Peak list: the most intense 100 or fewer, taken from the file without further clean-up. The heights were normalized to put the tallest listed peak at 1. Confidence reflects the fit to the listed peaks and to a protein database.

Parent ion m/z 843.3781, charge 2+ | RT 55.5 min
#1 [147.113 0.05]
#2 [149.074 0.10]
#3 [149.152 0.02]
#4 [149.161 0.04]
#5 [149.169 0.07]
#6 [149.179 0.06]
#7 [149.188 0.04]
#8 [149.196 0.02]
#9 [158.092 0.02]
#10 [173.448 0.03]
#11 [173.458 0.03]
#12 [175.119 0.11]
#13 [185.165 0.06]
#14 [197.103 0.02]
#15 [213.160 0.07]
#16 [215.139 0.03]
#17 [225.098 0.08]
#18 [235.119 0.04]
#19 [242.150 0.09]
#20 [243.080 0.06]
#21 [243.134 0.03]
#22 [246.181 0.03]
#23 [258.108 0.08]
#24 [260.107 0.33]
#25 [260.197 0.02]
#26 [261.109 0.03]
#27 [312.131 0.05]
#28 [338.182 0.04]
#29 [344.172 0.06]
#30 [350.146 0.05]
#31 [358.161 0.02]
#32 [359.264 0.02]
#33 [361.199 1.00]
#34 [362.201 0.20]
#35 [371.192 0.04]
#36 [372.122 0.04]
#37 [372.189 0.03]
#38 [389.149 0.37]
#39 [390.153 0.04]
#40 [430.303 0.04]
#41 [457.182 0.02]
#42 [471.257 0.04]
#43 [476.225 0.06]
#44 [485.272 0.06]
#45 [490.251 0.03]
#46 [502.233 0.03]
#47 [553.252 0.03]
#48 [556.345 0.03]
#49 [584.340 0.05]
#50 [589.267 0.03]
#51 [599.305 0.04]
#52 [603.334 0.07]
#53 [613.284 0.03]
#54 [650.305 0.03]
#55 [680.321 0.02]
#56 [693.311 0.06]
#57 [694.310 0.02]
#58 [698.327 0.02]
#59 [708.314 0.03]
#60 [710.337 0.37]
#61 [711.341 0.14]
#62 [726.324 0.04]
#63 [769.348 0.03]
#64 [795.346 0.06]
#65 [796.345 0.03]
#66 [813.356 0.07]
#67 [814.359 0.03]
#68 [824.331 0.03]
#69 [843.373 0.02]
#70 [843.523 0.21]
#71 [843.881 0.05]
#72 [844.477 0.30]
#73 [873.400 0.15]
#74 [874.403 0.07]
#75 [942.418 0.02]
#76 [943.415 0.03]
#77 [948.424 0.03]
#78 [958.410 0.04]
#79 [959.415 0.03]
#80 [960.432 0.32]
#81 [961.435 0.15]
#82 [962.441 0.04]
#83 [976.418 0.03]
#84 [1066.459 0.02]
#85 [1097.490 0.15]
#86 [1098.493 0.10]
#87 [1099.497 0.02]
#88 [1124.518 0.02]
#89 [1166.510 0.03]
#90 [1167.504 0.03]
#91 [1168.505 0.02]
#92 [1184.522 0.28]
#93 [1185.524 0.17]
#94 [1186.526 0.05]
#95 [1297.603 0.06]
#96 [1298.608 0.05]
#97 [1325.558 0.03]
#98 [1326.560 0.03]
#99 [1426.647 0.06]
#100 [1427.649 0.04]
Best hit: MQEISHSYPHDWR
Match probability: 99%
Mods: none
Calculated monoisotopic mass: 1684.7416 Da
Intensity explained: 75%
Bonds covered: 11 of 12
Protein: Isoleucine--tRNA ligase (ileS, Q8RH47)
Measured neutral mass: 1684.742 Da
Annotated peaks: 175.119 y1, 361.199 y2, 476.225 y3, 613.284 y4, 710.337 y5, 873.400 y6, 960.432 y7, 1097.490 y8, 1184.522 y9, 1297.603 y10, 1426.647 y11, 260.107 b2, 389.149 b3, 502.233 b4, 589.267 b5, 726.324 b6, 813.356 b7, 976.418 b8, 1325.558 b11, 158.092 y1-NH3, 344.172 y2-NH3, 693.311 y5-NH3, 942.418 y7-H2O, 1166.510 y9-H2O, 1167.504 y9-NH3, 769.348 y12-NH3²⁺, 243.080 b2-NH3, 372.122 b3-NH3, 708.314 b6-H2O, 795.346 b7-H2O, 958.410 b8-H2O, 698.327 a6, 948.424 a8, 843.373 parent²⁺, 197.103 internal-SH-CO, 215.139 internal-EI-CO, 225.098 internal-SH, 235.119 internal-PH, 243.134 internal-EI, 258.108 internal-QE, 312.131 internal-SHS, 338.182 internal-ISH, 350.146 internal-PHD, 371.192 internal-QEI, 261.109 b2 13C, 362.201 y2 13C, 390.153 b3 13C, 694.310 y5-NH3 13C, 711.341 y5 13C, 796.345 b7-H2O 13C, 814.359 b7 13C, 874.403 y6 13C, 959.415 b8-H2O 13C, 961.435 y7 13C, 962.441 y7 13C2, 1098.493 y8 13C, 1099.497 y8 13C2, 1168.505 y9-NH3 13C, 1185.524 y9 13C, 1186.526 y9 13C2, 1298.608 y10 13C, 1326.560 b11 13C, 1427.649 y11 13C

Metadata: The biological material was derived from Fusobacterium nucleatum subsp. nucleatum ATCC 23726. The sample: strain: ATCC 23726; material: cells; genome: NZ_CP028109.1. Digested with trypsin. For these measurements the instrument was Orbitrap Fusion and fragmentation was done by HCD.